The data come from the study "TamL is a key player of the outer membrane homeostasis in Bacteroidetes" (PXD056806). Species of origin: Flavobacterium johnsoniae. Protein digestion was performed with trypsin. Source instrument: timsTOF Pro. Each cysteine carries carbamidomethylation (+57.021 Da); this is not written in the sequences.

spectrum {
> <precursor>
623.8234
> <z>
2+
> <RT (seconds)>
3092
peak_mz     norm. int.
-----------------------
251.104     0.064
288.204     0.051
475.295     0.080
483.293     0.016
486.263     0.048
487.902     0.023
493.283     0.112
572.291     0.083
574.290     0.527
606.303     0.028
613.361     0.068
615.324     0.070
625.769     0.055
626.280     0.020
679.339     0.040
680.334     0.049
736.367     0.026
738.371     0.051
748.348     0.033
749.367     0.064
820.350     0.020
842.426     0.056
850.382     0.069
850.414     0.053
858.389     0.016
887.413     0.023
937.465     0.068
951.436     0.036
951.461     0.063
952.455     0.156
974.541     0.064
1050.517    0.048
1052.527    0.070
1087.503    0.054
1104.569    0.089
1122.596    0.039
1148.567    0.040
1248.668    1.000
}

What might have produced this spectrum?
* VPVTNGFEDLR [almost certain, 99%]

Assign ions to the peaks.
y2 +LR = 288.20, y5 +FED = 679.34, y6 +G = 736.37, y7 +N = 850.41, y8 +T = 951.46, y9 +V = 1050.52, y10++ +P = 574.29, b5-H2O = 493.28, precursor-NH3++ = 615.32